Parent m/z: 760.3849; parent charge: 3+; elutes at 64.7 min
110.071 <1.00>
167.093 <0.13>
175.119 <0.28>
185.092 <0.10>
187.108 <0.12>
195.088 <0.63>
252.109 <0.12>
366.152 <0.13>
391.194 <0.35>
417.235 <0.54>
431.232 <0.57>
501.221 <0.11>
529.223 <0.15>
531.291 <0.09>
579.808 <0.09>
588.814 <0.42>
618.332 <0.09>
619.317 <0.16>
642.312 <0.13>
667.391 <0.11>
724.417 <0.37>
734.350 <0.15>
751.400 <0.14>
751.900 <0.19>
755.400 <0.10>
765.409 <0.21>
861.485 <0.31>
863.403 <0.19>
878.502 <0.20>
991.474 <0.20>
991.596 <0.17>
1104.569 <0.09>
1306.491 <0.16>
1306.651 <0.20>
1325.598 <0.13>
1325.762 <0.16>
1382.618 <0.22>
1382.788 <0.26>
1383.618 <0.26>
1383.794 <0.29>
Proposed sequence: [Carbamyl]-QMLKSKHGGN[Deamidated]YLLFNLSER
Estimated confidence: very weak
Other possibilities: [Carbamyl]-QMLKSKHGGNYLLFNLSER as its M+1 isotope, very weak; [Carbamyl]-Q[Deamidated]MLKSKHGGNYLLFNLSER, very weak
Measured neutral mass: 2278.133 Da
Fragment assignments, taking the likeliest candidate:
110.07	immonium H
175.12	y1
252.11	internal-HGG
391.19	y3
431.23	y7-NH3++
618.33	y5

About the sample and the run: The sample was sourced from Homo sapiens. Conditions of this sample: clinical group: histologically normal; time: adult; material: lung; extract: SDS-PAGE gel protein fractionation; method: gel fractionation, LTQ Orbitrap Elite; fraction: 05. Fragmentation type: HCD.